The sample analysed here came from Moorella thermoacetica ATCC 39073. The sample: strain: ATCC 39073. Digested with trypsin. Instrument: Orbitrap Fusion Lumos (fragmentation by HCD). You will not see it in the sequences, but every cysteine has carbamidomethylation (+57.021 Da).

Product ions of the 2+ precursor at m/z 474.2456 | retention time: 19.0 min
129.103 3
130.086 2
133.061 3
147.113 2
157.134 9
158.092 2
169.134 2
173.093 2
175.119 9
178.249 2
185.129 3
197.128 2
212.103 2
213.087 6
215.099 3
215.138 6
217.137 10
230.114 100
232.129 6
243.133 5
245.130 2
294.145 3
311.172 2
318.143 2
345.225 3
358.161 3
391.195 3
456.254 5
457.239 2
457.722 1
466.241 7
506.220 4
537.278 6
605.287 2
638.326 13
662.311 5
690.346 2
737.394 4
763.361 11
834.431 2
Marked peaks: y7 763.361 | y1 175.119 | a2 157.134 | y6 662.311 | y4 506.220 | b2 185.129 | y5-H2O++ 294.145 | y3 391.195 | y1-NH3 158.092 | y5 605.287
Likeliest peptide: ALTGVDTDR
Confidence: confident, 99%
Mods: none | Molecular formula: C38H66N12O16 | Monoisotopic mass: 946.4720 Da | Backbone bonds with an ion: 6 of 8 | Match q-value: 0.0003 | Source protein: Selenocysteine-specific elongation factor (selB, Q46455) | Residues: 22-30 | Observed mass: 946.477 Da
Likely also present: NPVTAGYAR/2 at m/z 474.75, with b2 212.103 | b3 311.172 | y4 466.241 | y5 537.278 | y6 638.326 | y7 737.394